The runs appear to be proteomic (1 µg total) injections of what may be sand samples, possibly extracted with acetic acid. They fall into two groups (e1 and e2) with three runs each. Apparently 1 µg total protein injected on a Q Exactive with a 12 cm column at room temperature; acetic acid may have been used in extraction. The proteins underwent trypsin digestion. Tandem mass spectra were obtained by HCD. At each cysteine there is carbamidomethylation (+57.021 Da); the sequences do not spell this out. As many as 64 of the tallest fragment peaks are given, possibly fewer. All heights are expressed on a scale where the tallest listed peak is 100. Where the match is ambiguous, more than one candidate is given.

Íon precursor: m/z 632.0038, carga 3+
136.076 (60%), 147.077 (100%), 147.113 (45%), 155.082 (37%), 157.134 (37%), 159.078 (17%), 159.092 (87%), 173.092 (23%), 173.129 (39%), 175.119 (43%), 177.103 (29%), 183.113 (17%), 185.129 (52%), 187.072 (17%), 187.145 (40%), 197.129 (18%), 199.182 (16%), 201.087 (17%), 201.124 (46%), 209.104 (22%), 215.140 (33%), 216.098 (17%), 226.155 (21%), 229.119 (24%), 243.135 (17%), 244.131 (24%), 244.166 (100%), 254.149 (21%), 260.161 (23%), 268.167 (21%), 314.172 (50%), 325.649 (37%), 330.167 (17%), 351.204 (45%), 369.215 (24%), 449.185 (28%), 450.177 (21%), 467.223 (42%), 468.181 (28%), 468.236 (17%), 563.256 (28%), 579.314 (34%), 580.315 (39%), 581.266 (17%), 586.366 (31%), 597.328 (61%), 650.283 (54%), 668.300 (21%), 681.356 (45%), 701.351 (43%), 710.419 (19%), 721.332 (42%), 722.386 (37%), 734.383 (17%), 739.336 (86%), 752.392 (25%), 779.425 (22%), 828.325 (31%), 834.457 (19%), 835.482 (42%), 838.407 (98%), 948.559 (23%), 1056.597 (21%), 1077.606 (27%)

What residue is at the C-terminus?
Residue: glutamine (Q).

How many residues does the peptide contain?
19 residues long.

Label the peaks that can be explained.
y1 at 147.077, b2 at 209.104, y2-NH3 at 243.135, int. VPG at 254.149, y2 at 260.161, int. AVP at 268.167, b7-H2O(2+) at 325.649, y3-NH3 at 330.167, int. PGLT at 369.215, b5-H2O at 450.177, b5 at 468.181, b10(2+) at 468.236, b6-H2O at 563.256, b6 at 581.266, int. PGLTLD at 597.328, b7-H2O at 650.283, b7 at 668.300, b8-H2O at 721.332, b8 at 739.336, b9 at 838.407, y10 at 1056.597

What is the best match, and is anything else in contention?
HADGSISAVPGLTLDISLQ
Estimated confidence: 0.99
Probably co-isolated: GFPGYMYTDLATIYER/3 at m/z 632.97, with y1 at 175.119, y3 at 467.223, y4 at 580.315, y5 at 681.356, y6 at 752.392